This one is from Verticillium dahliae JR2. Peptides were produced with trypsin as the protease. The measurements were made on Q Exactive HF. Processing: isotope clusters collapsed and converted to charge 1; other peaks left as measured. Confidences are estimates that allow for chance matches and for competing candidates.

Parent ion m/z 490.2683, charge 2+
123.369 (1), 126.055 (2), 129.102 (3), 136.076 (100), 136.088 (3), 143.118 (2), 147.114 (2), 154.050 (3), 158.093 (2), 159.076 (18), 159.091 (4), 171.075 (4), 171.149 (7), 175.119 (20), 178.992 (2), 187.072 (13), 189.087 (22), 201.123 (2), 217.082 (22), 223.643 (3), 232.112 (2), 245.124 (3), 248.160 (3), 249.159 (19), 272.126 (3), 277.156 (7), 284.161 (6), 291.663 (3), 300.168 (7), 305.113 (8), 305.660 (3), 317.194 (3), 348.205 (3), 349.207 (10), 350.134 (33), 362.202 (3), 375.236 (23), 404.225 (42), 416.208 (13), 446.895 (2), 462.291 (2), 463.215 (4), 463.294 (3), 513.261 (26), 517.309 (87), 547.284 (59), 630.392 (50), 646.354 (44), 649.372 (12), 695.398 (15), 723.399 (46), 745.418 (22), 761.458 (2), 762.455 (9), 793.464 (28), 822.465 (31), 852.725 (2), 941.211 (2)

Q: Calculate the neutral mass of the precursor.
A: 978.522 Da, which is the difference m/z − 1.00728 multiplied by 2.

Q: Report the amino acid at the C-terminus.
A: That is arginine (R).

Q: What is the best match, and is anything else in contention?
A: DAYILSAAR (fairly high, 90%)

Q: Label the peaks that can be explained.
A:
136.076  immonium Y
517.309  y5
630.392  y6
404.225  y4
350.134  b3
793.464  y7
175.119  y1
249.159  int(YI-CO)
159.076  a2
187.072  b2
300.168  y3-NH3
277.156  int(YI)
463.215  b4
317.194  y3
201.123  int(LS)
158.093  y1-NH3

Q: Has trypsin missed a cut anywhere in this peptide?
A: Zero missed sites.